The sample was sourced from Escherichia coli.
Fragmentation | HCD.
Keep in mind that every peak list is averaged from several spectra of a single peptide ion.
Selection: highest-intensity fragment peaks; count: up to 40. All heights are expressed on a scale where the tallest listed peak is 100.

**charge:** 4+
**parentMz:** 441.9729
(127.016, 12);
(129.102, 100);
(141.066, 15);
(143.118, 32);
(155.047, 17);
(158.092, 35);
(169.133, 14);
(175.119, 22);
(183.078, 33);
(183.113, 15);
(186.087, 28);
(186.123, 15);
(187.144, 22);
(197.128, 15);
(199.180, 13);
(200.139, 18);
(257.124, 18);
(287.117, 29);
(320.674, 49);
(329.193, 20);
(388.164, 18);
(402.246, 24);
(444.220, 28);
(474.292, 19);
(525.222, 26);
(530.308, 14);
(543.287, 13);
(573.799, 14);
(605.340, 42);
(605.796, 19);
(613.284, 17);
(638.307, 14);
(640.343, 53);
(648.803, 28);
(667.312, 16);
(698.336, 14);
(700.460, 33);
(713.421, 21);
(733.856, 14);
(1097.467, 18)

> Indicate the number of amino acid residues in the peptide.
Residues: 16.

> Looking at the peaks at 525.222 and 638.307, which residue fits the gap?
A residue mass of 113.084, that of leucine or isoleucine (L/I), matches the observed gap of 113.085.

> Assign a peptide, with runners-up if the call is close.
INAAVAKDDTQIHTHM
Confidence: 0.99
Runners-up: none close

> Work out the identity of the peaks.
287.12 y2, 648.80 y11(2+), 525.22 y4, 200.14 a2, 1097.47 y9, 257.12 internal NAA, 388.16 y3, 613.28 y10(2+), 733.86 y13(2+), 638.31 y5, 698.34 y12(2+)

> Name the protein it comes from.
5-methyltetrahydropteroyltriglutamate--homocysteine methyltransferase (metE, P25665), residues 627 to 642.